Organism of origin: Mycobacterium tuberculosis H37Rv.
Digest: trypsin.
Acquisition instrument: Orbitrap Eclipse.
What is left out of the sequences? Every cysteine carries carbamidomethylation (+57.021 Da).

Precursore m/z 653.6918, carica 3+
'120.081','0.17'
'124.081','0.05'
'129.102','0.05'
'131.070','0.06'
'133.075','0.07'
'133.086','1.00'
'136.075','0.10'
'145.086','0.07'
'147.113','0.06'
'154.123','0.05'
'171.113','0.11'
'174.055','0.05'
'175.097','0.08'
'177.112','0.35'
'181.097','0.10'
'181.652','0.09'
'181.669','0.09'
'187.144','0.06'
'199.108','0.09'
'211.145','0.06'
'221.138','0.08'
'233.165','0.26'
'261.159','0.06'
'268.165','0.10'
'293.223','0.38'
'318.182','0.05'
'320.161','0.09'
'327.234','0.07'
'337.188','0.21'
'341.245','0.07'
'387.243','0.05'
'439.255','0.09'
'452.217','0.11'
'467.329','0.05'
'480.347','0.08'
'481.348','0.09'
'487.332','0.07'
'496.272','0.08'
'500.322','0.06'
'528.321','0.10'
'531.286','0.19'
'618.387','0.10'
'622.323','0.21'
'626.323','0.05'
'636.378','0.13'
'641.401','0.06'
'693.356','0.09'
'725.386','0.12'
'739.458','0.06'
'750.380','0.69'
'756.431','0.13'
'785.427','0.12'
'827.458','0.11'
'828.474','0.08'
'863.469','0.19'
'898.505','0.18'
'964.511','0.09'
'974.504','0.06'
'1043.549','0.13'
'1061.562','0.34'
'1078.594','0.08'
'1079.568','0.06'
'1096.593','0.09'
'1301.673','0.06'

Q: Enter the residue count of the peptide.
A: Residues: 19.

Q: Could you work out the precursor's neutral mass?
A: M = (m/z − 1.00728) × 3 = 1958.054 Da.

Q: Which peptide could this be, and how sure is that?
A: LFGPLLDAAPTLGAGLDW[+3.9949]K
Match probability: 90%

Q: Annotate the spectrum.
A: 147.11 y1 | 337.19 y2 | 452.22 y3 | 622.32 y5 | 693.36 y6 | 750.38 y7 | 863.47 y8 | 964.51 y9 | 1061.56 y10 | 531.29 y10²⁺ | 261.16 b2 | 318.18 b3 | 528.32 b5 | 641.40 b6 | 756.43 b7 | 827.46 b8 | 898.51 b9 | 1096.59 b11 | 129.10 y1-H2O | 320.16 y2-NH3 | 1043.55 y10-H2O | 1078.59 b11-H2O | 233.17 a2 | 500.32 a5 | 171.11 int LG | 181.10 int PT-H2O | 199.11 int PT | 211.15 int PL | 268.17 int GPL | 439.26 int PLLD | 120.08 imm. F

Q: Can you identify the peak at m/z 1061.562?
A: The peak at m/z 1061.562 belongs to y10, i.e. the last 10 residues (PTLGAGLDWK), charge 1+.

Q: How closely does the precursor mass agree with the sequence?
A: The error is +1.2 ppm, given a calculated m/z of 653.6910.